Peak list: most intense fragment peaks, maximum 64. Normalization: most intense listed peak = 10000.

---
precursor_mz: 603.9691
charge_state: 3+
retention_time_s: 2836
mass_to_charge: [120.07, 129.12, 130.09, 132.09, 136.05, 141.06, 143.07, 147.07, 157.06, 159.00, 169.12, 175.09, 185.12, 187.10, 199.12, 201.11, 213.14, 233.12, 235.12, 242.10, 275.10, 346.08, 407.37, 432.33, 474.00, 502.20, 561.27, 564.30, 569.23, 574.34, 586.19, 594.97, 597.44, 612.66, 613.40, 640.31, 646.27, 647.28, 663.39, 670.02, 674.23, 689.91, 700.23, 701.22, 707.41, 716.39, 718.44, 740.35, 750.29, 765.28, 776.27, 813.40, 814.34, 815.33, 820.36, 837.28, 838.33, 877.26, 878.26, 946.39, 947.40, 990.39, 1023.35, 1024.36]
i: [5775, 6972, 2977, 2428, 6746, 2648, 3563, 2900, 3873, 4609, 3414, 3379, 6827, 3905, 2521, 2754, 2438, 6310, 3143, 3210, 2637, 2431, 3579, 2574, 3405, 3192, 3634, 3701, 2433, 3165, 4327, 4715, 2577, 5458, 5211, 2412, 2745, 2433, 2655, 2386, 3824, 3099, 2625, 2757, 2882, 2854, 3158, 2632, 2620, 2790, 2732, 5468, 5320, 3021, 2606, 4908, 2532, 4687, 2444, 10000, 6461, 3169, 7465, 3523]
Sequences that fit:
1) NC[Carbamidomethyl]VVLPHIGSAEEQTR, 0.98
Modifications: carbamidomethylation on C2
Calculated mass: 1808.8839 Da
Error: +0.8 ppm
Share of listed intensity explained: 18%
Bond coverage: 5 of 15
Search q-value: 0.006
From protein: Glyoxylate reductase/hydroxypyruvate reductase (A0A913XUT6)
Protein positions: 281-296
Neutral mass: 1808.885 Da
Stretches of unproven order: N1-C2, V3-L5, H7-I8, G9-T15
Peaks accounted for: y1-H2O 157.06 | y1 175.09 | b2 275.10 | a3 346.08 | y10²⁺ 564.30 | b5-NH3 569.23 | b5 586.19 | y11²⁺ 612.66 | y6-NH3 716.39 | y7 or b7 820.36 | y8 877.26 | y8 isotope 878.26 | y9 or b9 990.39

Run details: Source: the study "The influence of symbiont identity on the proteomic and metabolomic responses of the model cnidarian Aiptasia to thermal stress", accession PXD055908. Source species: Exaiptasia diaphana. Host fraction separated from symbionts by centrifugation, freeze-dried; proteins from metabolite-extraction pellet by filter-aided prep (SDC, reduction, alkylation, trypsin), C18 desalting; nanoLC C18 gradient, Orbitrap Fusion Lumos DDA top-20 HCD, ion-trap MS2. Conditions of this sample: material: host tissue fraction (symbionts removed). The proteins were cleaved with trypsin. MS2 spectra: HCD, acquired on Orbitrap Fusion Lumos. Fragments were measured at unit resolution, so match them within 0.5 m/z.